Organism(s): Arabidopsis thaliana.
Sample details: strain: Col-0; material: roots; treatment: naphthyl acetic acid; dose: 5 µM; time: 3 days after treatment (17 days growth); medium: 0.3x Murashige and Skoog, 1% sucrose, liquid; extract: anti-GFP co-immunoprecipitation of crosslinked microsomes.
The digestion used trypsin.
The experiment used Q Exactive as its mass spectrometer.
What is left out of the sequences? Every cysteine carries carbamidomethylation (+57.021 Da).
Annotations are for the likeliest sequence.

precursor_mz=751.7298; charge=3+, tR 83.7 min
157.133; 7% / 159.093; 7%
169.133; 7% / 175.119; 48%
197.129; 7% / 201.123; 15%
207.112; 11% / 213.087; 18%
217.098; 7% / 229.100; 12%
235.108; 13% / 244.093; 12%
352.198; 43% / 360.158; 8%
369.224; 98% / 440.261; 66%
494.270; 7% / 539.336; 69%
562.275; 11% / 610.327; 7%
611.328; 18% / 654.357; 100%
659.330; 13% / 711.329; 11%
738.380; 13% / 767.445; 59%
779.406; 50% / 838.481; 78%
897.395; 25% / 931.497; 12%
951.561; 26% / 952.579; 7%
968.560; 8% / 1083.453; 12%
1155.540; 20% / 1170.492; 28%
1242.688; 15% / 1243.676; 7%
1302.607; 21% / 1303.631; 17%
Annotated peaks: y(1) +R = 175.119, y(3) +PP = 369.224, y(4) +A = 440.261, y(5) +V = 539.336, y(6) +D = 654.357, y(7) +L = 767.445, y(8) +A = 838.481, y(9) +I = 951.561, y(12) +SGF = 1242.688, b(7) = 610.327, b(8) +Q = 738.380, b(12) = 1155.540, b(13) +F = 1302.607, y(3)-NH3 = 352.198, PV-CO internal = 169.133, PV internal = 197.129, IS internal = 201.123, GEG internal = 244.093
ID: VGEGPVAQCISGFIALDVAPPR
Confidence in the match: confident
Could also be: none found
Matched intensity: 70%
Precursor neutral mass: 2252.168 Da